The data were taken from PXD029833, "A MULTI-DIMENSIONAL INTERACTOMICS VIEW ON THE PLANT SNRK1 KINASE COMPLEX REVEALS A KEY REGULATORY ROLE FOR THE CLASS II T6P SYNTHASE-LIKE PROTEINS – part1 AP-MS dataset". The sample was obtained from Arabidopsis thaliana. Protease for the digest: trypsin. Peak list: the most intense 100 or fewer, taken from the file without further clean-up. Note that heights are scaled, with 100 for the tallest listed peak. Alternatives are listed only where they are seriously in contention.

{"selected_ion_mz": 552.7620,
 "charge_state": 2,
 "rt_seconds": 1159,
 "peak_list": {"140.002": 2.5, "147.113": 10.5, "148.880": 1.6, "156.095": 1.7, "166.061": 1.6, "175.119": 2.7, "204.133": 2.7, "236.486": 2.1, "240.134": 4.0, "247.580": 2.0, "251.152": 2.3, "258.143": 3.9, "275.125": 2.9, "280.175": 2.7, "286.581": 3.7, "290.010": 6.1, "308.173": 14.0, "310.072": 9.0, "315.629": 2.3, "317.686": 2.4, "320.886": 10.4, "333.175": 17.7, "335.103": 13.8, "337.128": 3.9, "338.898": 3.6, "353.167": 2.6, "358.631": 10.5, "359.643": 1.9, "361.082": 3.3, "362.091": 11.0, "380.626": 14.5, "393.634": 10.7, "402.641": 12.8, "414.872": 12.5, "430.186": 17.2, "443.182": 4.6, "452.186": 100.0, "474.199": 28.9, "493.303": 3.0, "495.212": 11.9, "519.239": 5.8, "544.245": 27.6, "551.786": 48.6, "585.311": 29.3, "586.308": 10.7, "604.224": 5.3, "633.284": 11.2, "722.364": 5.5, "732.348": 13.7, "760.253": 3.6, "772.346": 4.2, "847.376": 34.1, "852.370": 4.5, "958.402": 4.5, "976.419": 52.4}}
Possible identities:
* KEDVNGEGEK, probability 99%
Modified residues: none | Molecular formula: C44H73N13O20 | Share of listed intensity explained: 30% | Cleavages seen: 7 of 9 | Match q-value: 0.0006 | Residues whose order the peaks leave open: G6-E7, G8-E9
Ion assignments: y1 at 147.113; b2-H2O at 240.134; b2 at 258.143; y3 at 333.175; y5 at 519.239; p-NH3^2 at 544.245; y6 at 633.284; y7 at 732.348; b7 at 772.346; y8 at 847.376; b9 at 958.402; y9 at 976.419